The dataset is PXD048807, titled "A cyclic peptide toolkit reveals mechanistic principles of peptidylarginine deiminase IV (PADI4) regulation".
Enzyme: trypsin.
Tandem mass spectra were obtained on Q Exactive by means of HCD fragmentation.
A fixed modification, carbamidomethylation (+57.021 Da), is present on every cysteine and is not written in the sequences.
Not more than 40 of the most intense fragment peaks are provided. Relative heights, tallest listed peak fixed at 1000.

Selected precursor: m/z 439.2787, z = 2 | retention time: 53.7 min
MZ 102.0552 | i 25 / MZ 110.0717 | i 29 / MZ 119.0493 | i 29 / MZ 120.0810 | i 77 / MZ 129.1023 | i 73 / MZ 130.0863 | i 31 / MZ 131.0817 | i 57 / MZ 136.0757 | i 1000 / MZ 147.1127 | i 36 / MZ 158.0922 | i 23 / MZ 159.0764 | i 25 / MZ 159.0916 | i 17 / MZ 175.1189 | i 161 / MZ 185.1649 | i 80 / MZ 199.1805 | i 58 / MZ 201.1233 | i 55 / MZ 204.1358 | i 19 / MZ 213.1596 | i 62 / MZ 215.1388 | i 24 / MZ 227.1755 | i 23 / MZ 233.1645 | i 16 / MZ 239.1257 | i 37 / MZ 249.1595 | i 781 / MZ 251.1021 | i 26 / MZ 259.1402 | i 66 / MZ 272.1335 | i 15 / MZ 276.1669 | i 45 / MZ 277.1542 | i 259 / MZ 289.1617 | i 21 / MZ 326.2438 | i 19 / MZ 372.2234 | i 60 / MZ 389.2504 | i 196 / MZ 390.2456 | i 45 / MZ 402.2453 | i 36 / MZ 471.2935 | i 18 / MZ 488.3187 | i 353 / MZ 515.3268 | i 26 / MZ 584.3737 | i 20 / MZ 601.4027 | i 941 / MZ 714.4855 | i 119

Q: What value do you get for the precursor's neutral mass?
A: 876.543 Da, from (m/z − 1.00728) × 2.

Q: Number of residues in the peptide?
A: 7 residues.

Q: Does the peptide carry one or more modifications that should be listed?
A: No modification to report.

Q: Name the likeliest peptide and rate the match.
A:
1. YLLVLTR | secure

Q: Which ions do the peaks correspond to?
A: 136.0757 immonium Y, 158.0922 y(1)-NH3+, 175.1189 y(1)+, 185.1649 LV-CO internal, 199.1805 LL-CO internal, 213.1596 LV internal, 215.1388 LT internal, 227.1755 LL internal, 249.1595 a(2)+, 276.1669 y(2)+, 277.1542 b(2)+, 326.2438 LLV internal, 389.2504 y(3)+, 471.2935 b(4)-H2O+, 488.3187 y(4)+, 601.4027 y(5)+, 714.4855 y(6)+

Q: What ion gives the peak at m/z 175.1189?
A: m/z 175.1189, ion y(1)+, the last residue (R), charge 1+.

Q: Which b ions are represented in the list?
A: b2.

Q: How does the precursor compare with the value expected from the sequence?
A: The expected m/z is 439.2789, making the error -0.5 ppm.